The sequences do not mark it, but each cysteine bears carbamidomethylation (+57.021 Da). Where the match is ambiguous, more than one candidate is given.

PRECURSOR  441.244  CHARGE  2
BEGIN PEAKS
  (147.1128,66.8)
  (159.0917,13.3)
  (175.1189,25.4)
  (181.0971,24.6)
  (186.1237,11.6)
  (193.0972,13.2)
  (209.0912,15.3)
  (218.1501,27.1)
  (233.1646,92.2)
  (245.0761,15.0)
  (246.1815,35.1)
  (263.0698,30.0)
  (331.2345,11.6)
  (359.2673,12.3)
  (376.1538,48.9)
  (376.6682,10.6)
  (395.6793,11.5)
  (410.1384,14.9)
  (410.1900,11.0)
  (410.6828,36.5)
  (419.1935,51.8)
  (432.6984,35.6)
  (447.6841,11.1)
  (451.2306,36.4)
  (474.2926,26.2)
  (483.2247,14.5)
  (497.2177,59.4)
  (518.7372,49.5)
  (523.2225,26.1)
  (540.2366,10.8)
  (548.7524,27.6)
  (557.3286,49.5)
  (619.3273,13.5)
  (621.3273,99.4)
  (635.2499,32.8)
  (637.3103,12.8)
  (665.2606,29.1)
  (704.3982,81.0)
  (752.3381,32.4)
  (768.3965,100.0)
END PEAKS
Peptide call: LFM[+15.9949]DIVK, 0.99
Modifications: oxidation on M3; Molecular formula: C41H68N8O11S; Calculated monoisotopic mass: 880.4728 Da; Bonds covered: 6 of 6; From protein: Uncharacterized protein (B9G79_03775, A0A1Z3N5J8); Location: 61-67; Protein's organism: Bdellovibrio bacteriovorus; Observed mass: 880.473 Da; Stretches of unproven order: none
Fragment assignments: y6 = 768.3965, y5 = 621.3273, a2 = 233.1646, y6-CH4SO = 704.3982, y1 = 147.1128, y5-CH4SO = 557.3286, internal-M[+15.9949]DI = 376.1538, y2 = 246.1815, y4 = 474.2926, b4 = 523.2225, internal-FM[+15.9949]D = 410.1384, y3 = 359.2673

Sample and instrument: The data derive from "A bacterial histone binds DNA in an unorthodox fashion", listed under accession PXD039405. Sample conditions: organism: Bdellovibrio bacteriovorus; material: cells; extract: whole cell extract; method: Q Exactive, HCD, 120 min gradient. The protease here was trypsin. Note that fragmentation was by HCD.